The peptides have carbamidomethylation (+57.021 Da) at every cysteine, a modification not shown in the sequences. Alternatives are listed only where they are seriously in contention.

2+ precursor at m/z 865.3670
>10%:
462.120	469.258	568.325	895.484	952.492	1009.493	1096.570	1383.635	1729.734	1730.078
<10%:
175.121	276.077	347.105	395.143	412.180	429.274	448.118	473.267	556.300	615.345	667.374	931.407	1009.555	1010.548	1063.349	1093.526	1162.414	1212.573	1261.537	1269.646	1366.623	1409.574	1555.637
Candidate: DACDGDSGGPMVVFFR (0.99)
Modifications: only the fixed ones; Elemental formula: C73H108N20O25S2; Matched intensity: 71%; Backbone bonds with an ion: 9 of 15; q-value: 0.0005; Taxon: Mus musculus; Neutral mass: 1728.719 Da; Order taken from the database: D1-C3, G5-D6, S7-G8, P10-M11
Fragment ions: 175.121 is y1 | 347.105 is b3 | 448.118 is internal CDGD | 462.120 is b4 | 469.258 is y3 | 568.325 is y4 | 895.484 is y7 | 952.492 is y8 | 1063.349 is b11 | 1096.570 is y10 | 1162.414 is b12 | 1366.623 is y13-17 | 1383.635 is y13 | 1555.637 is b15 | 1729.734 is prec

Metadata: Organism(s): Mus musculus. Recorded for this sample: material: urine. Protease for the digest: trypsin. Instrument for these spectra: TripleTOF 5600.